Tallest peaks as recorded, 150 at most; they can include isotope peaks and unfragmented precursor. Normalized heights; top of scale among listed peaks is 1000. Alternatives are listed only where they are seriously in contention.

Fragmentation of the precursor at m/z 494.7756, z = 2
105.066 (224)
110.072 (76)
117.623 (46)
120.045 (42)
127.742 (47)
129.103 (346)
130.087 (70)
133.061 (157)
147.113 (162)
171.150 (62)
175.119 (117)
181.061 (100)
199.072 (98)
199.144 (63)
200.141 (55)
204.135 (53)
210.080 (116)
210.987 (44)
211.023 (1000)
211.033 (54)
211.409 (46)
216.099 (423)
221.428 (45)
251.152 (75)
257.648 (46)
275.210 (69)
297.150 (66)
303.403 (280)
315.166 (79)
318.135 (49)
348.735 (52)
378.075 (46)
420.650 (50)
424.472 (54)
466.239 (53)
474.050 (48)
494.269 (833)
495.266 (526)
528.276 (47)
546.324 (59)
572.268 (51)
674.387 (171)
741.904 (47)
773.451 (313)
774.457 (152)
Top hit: SQVQEAAKK (confidence 0.99)
Modified residues: none; Formula: C41H73N13O15; Calculated monoisotopic mass: 987.5349 Da; Share of listed intensity explained: 31%; Cleavages seen: 6 of 8; From protein: AT02348p (UQCR-C2, Q9VV75); Taxon: Drosophila melanogaster; Observed mass: 987.537 Da; Peptide ends: one end was not made by the enzyme; Residues whose order the peaks leave open: S1-Q2
Peaks accounted for:
* 216.099 = b2
* 129.103 = y1-18
* 773.451 = y7
* 674.387 = y6
* 147.113 = y1
* 774.457 = y7 iso1
* 199.072 = b2-17
* 315.166 = b3
* 130.087 = y1-17
* 275.210 = y2
* 297.150 = b3-18
* 546.324 = y5
* 572.268 = b5

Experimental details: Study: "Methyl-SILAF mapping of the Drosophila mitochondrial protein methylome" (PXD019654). Derived from Drosophila melanogaster. The protein sample was treated with trypsin for digestion. Fragmentation by HCD.